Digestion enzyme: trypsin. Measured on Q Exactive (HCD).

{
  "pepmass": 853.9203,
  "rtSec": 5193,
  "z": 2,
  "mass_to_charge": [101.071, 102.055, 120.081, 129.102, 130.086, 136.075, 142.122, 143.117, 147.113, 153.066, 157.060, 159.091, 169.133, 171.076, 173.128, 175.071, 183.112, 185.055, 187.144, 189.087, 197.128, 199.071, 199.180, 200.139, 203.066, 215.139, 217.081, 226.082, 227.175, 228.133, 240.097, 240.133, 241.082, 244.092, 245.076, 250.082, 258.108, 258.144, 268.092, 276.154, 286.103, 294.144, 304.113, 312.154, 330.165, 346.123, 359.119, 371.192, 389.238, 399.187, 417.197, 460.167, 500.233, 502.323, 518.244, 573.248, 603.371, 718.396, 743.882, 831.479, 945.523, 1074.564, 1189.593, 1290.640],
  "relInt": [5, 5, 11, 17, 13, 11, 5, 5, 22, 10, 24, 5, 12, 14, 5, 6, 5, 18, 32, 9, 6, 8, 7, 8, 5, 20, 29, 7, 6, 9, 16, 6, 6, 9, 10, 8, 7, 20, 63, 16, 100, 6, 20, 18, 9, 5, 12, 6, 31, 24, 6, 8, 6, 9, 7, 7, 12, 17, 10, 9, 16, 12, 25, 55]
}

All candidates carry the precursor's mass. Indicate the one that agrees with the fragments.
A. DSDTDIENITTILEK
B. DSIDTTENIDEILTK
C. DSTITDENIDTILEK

C, that is, DSTITDENIDTILEK. Matched fragment ions of the b and y series: 6 for A, 7 for B and 15 for C.

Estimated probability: 0.99
Interpreted peaks: 102.055: E immonium; 129.102: y1-H2O; 130.086: y1-NH3; 147.113: y1; 171.076: internal-ST-H2O; 175.071: a2; 185.055: b2-H2O; 187.144: internal-TI-CO; 189.087: internal-ST; 197.128: internal-TI-H2O; 199.071: internal-TD-H2O; 199.180: internal-IL-CO; 200.139: internal-NI-CO; 203.066: b2; 215.139: internal-TI; 217.081: internal-TD; 226.082: internal-EN-H2O; 227.175: internal-IL; 228.133: internal-NI; 244.092: internal-EN; 245.076: internal-DE; 258.144: y2-H2O; 276.154: y2; 286.103: b3-H2O; 304.113: b3; 312.154: internal-ITD-H2O; 330.165: internal-ITD; 346.123: internal-TDE; 359.119: internal-DEN; 389.238: y3; 399.187: b4-H2O; 417.197: b4; 460.167: internal-TDEN; 500.233: b5-H2O; 502.323: y4; 518.244: b5; 603.371: y5; 718.396: y6; 743.882: y13-H2O++; 831.479: y7; 945.523: y8; 1074.564: y9; 1189.593: y10; 1290.640: y11